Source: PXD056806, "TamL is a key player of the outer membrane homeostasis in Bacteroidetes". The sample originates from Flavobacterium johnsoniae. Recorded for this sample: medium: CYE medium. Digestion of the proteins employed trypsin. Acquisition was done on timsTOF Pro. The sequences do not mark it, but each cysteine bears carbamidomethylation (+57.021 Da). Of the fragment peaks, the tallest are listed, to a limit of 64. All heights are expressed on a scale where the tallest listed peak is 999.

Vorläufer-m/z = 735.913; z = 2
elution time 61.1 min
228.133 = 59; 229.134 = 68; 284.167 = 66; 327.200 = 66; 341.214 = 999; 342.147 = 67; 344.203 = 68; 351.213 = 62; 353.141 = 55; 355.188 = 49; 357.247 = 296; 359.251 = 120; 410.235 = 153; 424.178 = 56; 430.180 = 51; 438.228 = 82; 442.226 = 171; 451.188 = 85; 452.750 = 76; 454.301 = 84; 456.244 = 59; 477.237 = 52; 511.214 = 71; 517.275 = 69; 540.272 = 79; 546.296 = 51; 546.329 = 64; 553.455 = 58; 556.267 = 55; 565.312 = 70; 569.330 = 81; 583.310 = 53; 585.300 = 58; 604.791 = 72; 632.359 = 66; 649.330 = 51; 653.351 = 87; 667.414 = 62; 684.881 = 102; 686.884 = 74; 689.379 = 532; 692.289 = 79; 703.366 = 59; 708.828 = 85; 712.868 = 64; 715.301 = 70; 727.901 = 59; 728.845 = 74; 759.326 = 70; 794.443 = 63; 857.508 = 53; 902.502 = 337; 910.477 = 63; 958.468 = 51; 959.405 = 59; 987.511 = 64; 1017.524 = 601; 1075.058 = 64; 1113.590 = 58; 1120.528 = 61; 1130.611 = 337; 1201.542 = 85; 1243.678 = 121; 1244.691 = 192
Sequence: NIILDNVGSSTPIK
Assignment confidence: 0.99
Also possible: none close
Modified residues: none
Theoretical neutral mass: 1469.8090 Da
Matched intensity: 52%
Bonds covered: 7 of 13
From protein: Polygalacturonase (BKM63_19770, A0A1J7CF78)
Species: Flavobacterium johnsoniae
Order not shown by the fragments: N1-I2, N6-V7, S9-T11, P12-K14
Fragment assignments: y(3) (357.247); y(6) (632.359); y(7) (689.379); y(9) (902.502); y(10) (1017.524); y(11) (1130.611); y(12) (1243.678); b(2) (228.133); b(3) (341.214); b(4) (454.301); b(5) (569.330); y(11)-NH3 (1113.590); LDNV internal (442.226); ILDN internal (456.244)